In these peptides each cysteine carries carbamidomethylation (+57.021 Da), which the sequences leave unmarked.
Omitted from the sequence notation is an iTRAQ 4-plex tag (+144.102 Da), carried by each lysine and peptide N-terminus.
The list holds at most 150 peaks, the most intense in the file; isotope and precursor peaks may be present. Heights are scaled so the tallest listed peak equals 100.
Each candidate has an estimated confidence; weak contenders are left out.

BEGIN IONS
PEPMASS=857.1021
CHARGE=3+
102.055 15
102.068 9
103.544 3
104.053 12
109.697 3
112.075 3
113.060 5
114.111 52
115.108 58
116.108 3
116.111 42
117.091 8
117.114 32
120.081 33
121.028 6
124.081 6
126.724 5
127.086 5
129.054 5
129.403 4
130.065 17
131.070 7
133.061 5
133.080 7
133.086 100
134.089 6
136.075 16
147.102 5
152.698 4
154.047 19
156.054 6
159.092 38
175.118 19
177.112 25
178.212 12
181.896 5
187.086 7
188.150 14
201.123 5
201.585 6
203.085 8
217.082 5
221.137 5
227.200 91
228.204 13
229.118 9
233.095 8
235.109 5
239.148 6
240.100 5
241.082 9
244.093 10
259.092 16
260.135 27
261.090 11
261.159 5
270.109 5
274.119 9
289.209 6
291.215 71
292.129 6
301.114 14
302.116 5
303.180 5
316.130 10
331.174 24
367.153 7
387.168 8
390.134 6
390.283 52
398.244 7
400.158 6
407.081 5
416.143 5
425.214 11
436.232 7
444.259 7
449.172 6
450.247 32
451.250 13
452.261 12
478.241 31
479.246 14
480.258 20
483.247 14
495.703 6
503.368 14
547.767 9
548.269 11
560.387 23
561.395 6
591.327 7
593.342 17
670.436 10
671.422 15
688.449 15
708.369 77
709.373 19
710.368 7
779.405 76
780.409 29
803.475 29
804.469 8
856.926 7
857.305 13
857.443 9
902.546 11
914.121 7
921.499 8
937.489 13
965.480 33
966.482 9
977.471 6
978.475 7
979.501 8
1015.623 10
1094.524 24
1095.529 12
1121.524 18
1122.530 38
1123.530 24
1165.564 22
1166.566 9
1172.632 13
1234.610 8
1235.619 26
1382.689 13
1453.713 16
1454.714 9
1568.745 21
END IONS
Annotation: y1+ (291.215) | y2+ (390.283) | y3+ (503.368) | y4+ (560.387) | y5+ (688.449) | y6+ (803.475) | y7+ (902.546) | y8+ (1015.623) | b3+ (480.258) | b4+ (593.342) | b5+ (708.369) | b6+ (779.405) | b7+ (965.480) | b8+ (1094.524) | b9+ (1165.564) | y5-NH3+ (671.422) | a3+ (452.261) | a7+ (937.489) | int DQG (301.114) | int AWE (387.168) | int MEE (390.134) | imm(E) (102.055) | imm(M) (104.053) | imm(F) (120.081) | imm(W) (159.092) | reporter ion (114.111) | reporter ion (115.108) | reporter ion (116.108) | reporter ion (116.111) | reporter ion (117.114) | int DQG M+1 (302.116) | y4+ M+1 (561.395) | b5+ M+1 (709.373) | b6+ M+1 (780.409) | b7+ M+1 (966.482) | b8+ M+1 (1095.529) | b9+ M+1 (1166.566)
Peptide matches:
1) STFLDAWEAMEELVDQGLVK	0.90
Precursor mass error: -7.0 ppm
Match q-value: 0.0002
Protein's organism: Mus musculus
Precursor neutral mass: 2568.284 Da
Residues the ladder does not order: S1-F3, M10-E12

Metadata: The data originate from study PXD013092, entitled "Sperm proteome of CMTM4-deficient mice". The sample derives from Mus musculus. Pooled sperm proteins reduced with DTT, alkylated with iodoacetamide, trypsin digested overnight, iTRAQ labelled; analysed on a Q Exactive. Conditions of this sample: material: sperm; itraq mix: Cmtm4 knockout and wild type. Enzyme: trypsin. MS/MS acquired on Q Exactive.